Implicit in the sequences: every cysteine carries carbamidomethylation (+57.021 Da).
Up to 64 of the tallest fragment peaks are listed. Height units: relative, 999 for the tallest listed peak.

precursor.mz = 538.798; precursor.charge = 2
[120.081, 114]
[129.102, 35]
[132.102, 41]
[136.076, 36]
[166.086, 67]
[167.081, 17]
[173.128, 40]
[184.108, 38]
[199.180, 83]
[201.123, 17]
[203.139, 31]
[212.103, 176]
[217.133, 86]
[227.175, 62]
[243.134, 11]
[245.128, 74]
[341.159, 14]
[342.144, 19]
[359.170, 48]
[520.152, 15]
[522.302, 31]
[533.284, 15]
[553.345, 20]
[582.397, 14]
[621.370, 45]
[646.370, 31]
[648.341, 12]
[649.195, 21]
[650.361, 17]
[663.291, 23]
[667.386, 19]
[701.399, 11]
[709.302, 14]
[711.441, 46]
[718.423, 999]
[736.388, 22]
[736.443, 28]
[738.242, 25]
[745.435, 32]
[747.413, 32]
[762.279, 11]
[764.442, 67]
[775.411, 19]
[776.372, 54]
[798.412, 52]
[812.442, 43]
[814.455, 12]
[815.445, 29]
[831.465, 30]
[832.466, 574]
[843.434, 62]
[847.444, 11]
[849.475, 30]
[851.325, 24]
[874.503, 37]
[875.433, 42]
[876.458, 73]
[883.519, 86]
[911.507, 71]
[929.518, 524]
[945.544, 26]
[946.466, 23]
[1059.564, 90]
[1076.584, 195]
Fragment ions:
120.08  imm F
166.09  y1
173.13  int. TV-CO
184.11  int. PN-CO
201.12  int. TV
212.10  int. PN
217.13  a2
245.13  b2
341.16  b3-H2O
342.14  b3-NH3
359.17  b3
522.30  y4
553.35  int. PVRTV
621.37  y5
701.40  y6-NH3
718.42  y6
812.44  b7
814.46  y7-H2O
815.45  y7-NH3
832.47  y7
883.52  a8
911.51  b8
929.52  y8
1076.58  prec
Match: FPNPVRTVF - very strong
Modifications: none; Elemental formula: C52H77N13O12; Theoretical neutral mass: 1075.5815 Da; Explained intensity: 71%; Backbone bonds with an ion: 7 of 8; Measured neutral mass: 1075.581 Da

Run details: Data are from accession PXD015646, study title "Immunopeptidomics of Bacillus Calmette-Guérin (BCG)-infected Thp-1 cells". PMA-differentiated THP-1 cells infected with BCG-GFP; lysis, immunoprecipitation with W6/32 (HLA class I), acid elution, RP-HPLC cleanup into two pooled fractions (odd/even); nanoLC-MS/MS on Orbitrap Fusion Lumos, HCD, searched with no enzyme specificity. Sample details: organism: Homo sapiens infected with Mycobacterium bovis BCG; strain: THP-1; material: macrophage-like cells (PMA-differentiated); treatment: infection with BCG-GFP; extract: HLA class I-bound peptides (W6/32 immunoprecipitation); fraction: pooled odd HPLC fractions. The peptides were analyzed without enzymatic digestion. Analysis was carried out on Orbitrap Fusion Lumos.